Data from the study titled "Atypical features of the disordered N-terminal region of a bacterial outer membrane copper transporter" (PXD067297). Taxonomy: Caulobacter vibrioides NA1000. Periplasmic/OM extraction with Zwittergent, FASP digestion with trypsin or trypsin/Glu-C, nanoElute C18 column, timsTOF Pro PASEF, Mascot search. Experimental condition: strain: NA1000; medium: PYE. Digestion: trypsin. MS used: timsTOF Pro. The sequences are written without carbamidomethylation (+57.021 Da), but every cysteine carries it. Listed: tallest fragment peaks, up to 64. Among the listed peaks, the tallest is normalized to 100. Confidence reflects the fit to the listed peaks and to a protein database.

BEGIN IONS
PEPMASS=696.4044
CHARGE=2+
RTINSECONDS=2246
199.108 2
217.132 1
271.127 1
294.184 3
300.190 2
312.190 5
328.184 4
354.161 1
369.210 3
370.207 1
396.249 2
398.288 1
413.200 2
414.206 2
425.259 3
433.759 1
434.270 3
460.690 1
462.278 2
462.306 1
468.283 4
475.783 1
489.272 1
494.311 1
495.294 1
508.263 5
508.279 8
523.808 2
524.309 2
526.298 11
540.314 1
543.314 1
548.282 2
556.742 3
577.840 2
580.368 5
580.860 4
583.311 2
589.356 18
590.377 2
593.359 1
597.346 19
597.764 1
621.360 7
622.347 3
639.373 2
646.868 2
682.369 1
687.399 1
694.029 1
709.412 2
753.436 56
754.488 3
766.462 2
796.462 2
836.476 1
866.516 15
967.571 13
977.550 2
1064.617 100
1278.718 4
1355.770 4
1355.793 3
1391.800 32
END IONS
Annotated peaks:
- y3, 425.259
- y5, 597.346
- y7, 753.436
- y8, 866.516
- y8^2+, 433.759
- y9, 967.571
- y10, 1064.617
- y11^2+, 589.356
- y12^2+, 646.868
- b3, 328.184
- b6, 639.373
- y10-18^2+, 523.808
- y10-17^2+, 524.309
- b5-18, 508.279
- b6-18, 621.360
- a3, 300.190
- prec-18^2+, 687.399
- prec, 1391.800
- int. PT, 199.108
- int. LPT, 312.190
- int. PTIG, 369.210
- int. PTIGV, 468.283
Peptide candidates:
#1 VDLPTIGVATIHR	0.99
Modifications: none | Chemical formula: C62H106N18O18 | Calculated mass: 1390.7932 Da | Mass error: +0.7 ppm | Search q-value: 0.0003 | Source protein: UDP-2,3-diacylglucosamine pyrophosphatase LpxI (lpxI, Q9A716) | Organism: Caulobacter vibrioides